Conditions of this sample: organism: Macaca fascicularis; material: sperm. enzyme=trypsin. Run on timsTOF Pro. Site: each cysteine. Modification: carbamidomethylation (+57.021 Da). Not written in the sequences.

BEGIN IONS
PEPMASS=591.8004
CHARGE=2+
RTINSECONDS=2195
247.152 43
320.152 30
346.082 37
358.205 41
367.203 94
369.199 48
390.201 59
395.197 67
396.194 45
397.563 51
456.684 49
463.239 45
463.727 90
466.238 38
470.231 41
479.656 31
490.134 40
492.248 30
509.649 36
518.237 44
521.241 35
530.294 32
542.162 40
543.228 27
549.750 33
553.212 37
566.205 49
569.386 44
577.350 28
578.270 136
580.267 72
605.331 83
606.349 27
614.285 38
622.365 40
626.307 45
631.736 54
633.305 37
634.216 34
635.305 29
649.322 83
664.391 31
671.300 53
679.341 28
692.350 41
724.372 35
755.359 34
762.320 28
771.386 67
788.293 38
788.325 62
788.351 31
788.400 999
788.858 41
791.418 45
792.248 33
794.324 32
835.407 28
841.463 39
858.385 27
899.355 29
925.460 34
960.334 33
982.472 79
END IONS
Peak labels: 390.20 (y4) | 521.24 (y5) | 578.27 (y6) | 788.40 (y8) | 925.46 (y9) | 982.47 (y10) | 395.20 (b4) | 492.25 (b5) | 605.33 (b6) | 367.20 (a4)
Best candidate: SLGHPIGMSGAR (99%)
Mods: none | Chemical formula: C49H83N17O15S | Mass error: -9.5 ppm | Intensity explained: 42% | Neutral mass: 1181.586 Da | Peptide ends: one end was not made by the enzyme | Residues the ladder does not order: S1-L2, S9-R12